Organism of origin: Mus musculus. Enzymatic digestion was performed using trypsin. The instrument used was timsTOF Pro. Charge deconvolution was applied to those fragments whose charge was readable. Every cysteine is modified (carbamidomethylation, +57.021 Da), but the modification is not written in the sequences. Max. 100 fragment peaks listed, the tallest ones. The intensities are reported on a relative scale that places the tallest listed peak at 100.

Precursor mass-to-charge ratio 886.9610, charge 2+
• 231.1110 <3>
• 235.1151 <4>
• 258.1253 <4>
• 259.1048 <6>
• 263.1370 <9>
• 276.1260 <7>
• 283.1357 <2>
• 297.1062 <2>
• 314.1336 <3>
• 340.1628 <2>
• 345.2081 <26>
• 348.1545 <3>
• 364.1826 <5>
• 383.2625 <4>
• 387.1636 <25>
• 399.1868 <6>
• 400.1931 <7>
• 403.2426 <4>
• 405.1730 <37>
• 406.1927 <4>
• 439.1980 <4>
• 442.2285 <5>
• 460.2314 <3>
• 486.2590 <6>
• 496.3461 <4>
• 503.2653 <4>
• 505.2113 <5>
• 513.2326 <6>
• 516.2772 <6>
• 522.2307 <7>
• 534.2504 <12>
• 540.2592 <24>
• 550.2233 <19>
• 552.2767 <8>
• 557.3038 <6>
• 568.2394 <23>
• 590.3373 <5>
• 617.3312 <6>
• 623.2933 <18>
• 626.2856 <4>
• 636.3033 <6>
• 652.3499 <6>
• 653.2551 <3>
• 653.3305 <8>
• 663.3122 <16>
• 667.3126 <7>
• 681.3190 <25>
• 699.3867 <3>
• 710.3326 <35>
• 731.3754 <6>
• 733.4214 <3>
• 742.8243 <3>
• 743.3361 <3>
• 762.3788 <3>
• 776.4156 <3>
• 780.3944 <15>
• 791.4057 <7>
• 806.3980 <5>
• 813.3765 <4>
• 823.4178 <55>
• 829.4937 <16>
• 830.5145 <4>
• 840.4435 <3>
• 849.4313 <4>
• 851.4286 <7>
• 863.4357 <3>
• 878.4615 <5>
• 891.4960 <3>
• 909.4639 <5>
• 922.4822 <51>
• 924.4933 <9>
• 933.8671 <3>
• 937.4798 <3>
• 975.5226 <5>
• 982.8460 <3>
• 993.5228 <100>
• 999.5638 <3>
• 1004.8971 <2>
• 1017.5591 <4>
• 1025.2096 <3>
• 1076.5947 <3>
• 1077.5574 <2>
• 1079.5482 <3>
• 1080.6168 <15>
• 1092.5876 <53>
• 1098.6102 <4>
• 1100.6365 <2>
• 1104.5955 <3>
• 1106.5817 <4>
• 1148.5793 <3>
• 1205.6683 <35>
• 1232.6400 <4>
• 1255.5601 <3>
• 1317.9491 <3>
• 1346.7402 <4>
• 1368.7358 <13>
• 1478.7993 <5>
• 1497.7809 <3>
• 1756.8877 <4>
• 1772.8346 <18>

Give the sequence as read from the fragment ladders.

The precursor at m/z 886.9610, charge 2+, has a neutral mass of 1771.907 Da.

Series: y; read from: C-terminus; start: water plus a proton (19.018):
y? 345.2081: +326.1903 = residues not identified by this step
y? 460.2314: +115.0233 = D
y? 623.2933: +163.0619 = Y
y? 710.3326: +87.0393 = S
y? 823.4178: +113.0852 = L/I
y? 922.4822: +99.0644 = V
y? 993.5228: +71.0406 = A
y? 1092.5876: +99.0648 = V
y? 1205.6683: +113.0807 = L/I
y? 1368.7358: +163.0675 = Y
Gap between the last y ion and the whole peptide (MH+): 404.18 = residues not identified by this step

From the N-terminus, the b series, with one proton (1.007) as its origin:
b? 405.1730: +404.1657 = residues not identified by this step
b? 568.2394: +163.0664 = Y
b? 681.3190: +113.0796 = L/I
b? 780.3944: +99.0754 = V
b? 851.4286: +71.0342 = A

What the steps support is [gap 404.1657]YLVAVLSYD[gap 326.1903]; they leave the rest open. L stands for leucine or isoleucine, which have the same mass.

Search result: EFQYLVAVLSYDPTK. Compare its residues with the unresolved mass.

404.1657 Da is EFQ, whose residues add up to 404.170.
326.1903 Da is PTK, whose residues add up to 326.195.
Its calculated mass is 1771.903 Da, and the precursor gives 1771.907.

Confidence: firm, 99%
Assigned peaks: 259.10: b2-H2O+, 314.13: int DPT, 345.21: y3+, 364.18: int LSY, 383.26: int LVAV, 387.16: b3-H2O+, 405.17: b3+, 439.20: int FQY, 442.23: y4-H2O+, 460.23: y4+, 550.22: b4-H2O+, 552.28: int FQYL, 568.24: b4+, 623.29: y5+, 653.33: a5+, 663.31: b5-H2O+, 681.32: b5+, 710.33: y6+, 762.38: b6-H2O+, 780.39: b6+, 806.40: y7-NH3+, 823.42: y7+, 851.43: b7+, 922.48: y8+, 975.52: y9-H2O+, 993.52: y9+, 1092.59: y10+, 1205.67: y11+, 1368.74: y12+, 1478.80: y13-H2O+